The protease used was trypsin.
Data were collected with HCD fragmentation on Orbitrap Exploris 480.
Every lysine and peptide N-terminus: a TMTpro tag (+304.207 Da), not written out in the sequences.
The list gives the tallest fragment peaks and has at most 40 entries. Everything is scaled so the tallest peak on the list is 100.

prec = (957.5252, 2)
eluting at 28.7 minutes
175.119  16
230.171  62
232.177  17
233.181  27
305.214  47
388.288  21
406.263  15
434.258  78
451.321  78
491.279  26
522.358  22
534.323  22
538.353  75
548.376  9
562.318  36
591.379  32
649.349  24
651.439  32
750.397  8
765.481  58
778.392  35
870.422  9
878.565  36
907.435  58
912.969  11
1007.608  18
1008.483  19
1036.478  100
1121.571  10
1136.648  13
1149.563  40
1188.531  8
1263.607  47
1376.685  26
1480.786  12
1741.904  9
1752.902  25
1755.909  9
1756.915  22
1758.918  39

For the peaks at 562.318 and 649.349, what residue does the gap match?
The residue mass of serine (S) is 87.032, which matches the gap of 87.031.

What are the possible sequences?
EGASEEEINLSK
Certainty: firm, 99%
Lower-ranked matches: n/a

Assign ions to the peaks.
305.21 (cleaved tag); 406.26 (a1); 434.26 (b1); 451.32 (y1); 491.28 (b2); 534.32 (a3); 538.35 (y2); 562.32 (b3); 649.35 (b4); 651.44 (y3); 750.40 (a5); 765.48 (y4); 778.39 (b5); 878.57 (y5); 907.44 (b6); 1007.61 (y6); 1008.48 (a7); 1036.48 (b7); 1121.57 (a8); 1136.65 (y7); 1149.56 (b8); 1263.61 (b9); 1376.69 (b10); 1480.79 (y11)

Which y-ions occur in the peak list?
y1, y2, y3, y4, y5, y6, y7 and y11.

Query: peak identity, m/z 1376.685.
The annotation at m/z 1376.685 is b10, which stands for the first 10 residues (EGASEEEINL), charge 1+.

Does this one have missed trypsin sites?
Missed sites: 0.

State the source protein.
Liver carboxylesterase 1 (Ces1, Q8VCC2), residues 481 to 492 (other genes whose proteins hold it: 1).